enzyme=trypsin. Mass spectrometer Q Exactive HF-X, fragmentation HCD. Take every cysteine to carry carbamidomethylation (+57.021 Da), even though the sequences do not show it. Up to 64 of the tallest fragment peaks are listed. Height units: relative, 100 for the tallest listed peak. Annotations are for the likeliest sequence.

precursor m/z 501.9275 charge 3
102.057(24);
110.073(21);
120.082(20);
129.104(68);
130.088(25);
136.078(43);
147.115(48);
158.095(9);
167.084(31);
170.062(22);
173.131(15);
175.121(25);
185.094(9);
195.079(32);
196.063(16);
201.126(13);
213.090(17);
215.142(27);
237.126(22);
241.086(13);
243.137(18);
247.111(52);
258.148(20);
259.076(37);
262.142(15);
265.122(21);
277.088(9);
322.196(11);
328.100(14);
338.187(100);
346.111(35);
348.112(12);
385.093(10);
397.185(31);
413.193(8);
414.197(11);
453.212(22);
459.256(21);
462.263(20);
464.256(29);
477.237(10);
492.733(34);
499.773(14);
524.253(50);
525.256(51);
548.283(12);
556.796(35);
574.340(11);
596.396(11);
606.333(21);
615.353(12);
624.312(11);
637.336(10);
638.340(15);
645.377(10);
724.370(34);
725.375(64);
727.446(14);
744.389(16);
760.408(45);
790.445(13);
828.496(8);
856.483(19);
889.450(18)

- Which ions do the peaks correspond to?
  147.115	y1
262.142	y2
462.263	y4
790.445	y7
464.256	y8(2+)
499.773	y9(2+)
556.796	y10(2+)
606.333	y11(2+)
129.104	y1-18
130.088	y1-17
548.283	y10-17(2+)
102.057	a1
265.122	a2
110.073	imm. H
136.078	imm. Y

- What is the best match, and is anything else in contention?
  EYVNAHQTVSLDK, firm
Probable second peptide in the scan: EM(+15.99)SLADYR (2+), giving y1 175.121, b2 277.088, y2 338.187, y3 453.212, y4 524.253, y5 637.336, y6 724.370